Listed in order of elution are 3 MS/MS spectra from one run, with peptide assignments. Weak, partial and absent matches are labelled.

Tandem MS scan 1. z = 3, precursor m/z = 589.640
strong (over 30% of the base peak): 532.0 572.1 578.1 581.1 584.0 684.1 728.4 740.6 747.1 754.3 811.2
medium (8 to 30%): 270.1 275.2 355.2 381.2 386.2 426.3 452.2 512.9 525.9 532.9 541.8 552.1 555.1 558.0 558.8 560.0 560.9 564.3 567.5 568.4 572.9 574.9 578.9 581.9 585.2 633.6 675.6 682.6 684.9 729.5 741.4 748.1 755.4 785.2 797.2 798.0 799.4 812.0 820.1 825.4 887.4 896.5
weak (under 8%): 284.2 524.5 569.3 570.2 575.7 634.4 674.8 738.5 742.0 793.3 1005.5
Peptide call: no confident match

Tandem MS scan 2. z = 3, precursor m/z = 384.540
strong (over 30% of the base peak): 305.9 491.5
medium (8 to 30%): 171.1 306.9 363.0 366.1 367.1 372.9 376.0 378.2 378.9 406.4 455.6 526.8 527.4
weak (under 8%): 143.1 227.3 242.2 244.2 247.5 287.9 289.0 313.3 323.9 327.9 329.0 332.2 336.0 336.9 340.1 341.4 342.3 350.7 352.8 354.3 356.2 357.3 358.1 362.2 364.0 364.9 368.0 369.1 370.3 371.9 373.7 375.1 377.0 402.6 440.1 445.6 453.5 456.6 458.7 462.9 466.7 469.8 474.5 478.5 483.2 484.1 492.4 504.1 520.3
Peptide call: not identified

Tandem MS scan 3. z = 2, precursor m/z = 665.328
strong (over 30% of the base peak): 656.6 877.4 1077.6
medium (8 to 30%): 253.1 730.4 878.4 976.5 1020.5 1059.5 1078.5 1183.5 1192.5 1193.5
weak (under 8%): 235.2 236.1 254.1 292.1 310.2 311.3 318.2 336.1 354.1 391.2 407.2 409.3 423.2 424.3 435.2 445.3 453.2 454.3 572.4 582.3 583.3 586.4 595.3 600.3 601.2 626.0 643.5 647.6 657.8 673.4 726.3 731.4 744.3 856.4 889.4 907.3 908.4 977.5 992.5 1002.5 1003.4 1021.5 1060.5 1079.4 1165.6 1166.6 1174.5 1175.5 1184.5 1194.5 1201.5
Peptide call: no peptide assigned

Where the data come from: Recorded for this sample: run type: standard; material: synthetic tryptic peptide pool. Spectra from Orbitrap Fusion ETD, fragmentation method CID. MS2 resolution: low (0.5 m/z tolerance). No biological sample was used; the peptides were synthesised.